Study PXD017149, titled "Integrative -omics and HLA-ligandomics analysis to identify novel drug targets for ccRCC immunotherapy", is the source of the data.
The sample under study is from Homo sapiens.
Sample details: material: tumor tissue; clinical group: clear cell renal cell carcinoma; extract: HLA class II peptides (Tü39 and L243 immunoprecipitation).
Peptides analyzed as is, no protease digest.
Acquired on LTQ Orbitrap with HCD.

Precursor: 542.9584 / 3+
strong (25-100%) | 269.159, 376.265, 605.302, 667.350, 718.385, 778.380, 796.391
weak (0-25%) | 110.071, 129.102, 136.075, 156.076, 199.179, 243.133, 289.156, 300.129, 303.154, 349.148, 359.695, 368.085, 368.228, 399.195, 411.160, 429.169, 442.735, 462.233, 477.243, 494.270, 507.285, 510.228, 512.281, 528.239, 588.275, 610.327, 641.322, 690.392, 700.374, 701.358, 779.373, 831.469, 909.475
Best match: KQGYQLIEGNQVLH 99%
Mods: none
Molecular formula: C72H115N21O22
Theoretical neutral mass: 1625.8526 Da
Error: +0.5 ppm
Explained intensity: 81%
Bond coverage: 9 of 13
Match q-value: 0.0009
Source protein: Complement C1r subcomponent (C1R, P00736)
Protein positions: 339-352
Taxon: Homo sapiens
Observed mass: 1625.853 Da
Matched peaks: 110.071 is immonium H; 136.075 is immonium Y; 156.076 is y1; 243.133 is internal IE; 269.159 is y2; 300.129 is internal GNQ; 303.154 is b5²⁺; 349.148 is internal QGY; 359.695 is b6²⁺; 368.228 is y3; 399.195 is internal GNQV; 429.169 is internal EGNQ; 462.233 is internal GYQL; 477.243 is b4; 588.275 is b5-NH3; 605.302 is b5; 610.327 is y5; 667.350 is y6; 690.392 is a6; 700.374 is b6-H2O; 701.358 is b6-NH3; 718.385 is b6; 778.380 is y7-H2O; 779.373 is y7-H2O isotope; 796.391 is y7; 831.469 is b7; 909.475 is y8